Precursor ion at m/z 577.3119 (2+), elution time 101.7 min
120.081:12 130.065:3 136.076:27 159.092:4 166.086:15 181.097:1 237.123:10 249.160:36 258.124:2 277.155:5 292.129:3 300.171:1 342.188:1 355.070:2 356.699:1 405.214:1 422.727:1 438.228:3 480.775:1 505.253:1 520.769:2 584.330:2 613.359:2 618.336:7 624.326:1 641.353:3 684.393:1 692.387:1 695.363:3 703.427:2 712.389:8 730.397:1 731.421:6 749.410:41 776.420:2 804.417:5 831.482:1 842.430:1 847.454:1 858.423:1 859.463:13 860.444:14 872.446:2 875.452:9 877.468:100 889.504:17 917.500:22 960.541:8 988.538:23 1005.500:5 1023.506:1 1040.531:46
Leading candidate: IYQGRLWAF [firm]
Formula: C57H80N14O12
Theoretical neutral mass: 1152.6080 Da
Mass error: +1.1 ppm
Explained intensity: 85%
Cleavages seen: 8 of 8
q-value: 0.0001
Measured neutral mass: 1152.609 Da
Order taken from the database: none
Peak assignments: immonium F (120.081) | immonium Y (136.076) | immonium W (159.092) | y1 (166.086) | y2 (237.123) | a2 (249.160) | internal-WA (258.124) | b2 (277.155) | internal-YQ (292.129) | internal-LW (300.171) | internal-QGR (342.188) | b3 (405.214) | internal-YQGR (505.253) | y8++ (520.769) | b5 (618.336) | y5 (692.387) | a6 (703.427) | b6 (731.421) | y6 (749.410) | y7-NH3 (860.444) | y7 (877.468) | a7 (889.504) | b7 (917.500) | a8 (960.541) | b8 (988.538) | y8-NH3 (1023.506) | y8 (1040.531)

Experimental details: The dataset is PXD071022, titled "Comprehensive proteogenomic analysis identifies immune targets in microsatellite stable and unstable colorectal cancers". Derived from Homo sapiens. Sample details: material: primary tumor tissue (sigmoid colon); clinical group: colon adenocarcinoma; extract: HLA class I peptides (W6/32 immunoprecipitation). The peptides were analyzed without enzymatic digestion. Acquisition was done on Orbitrap Ascend.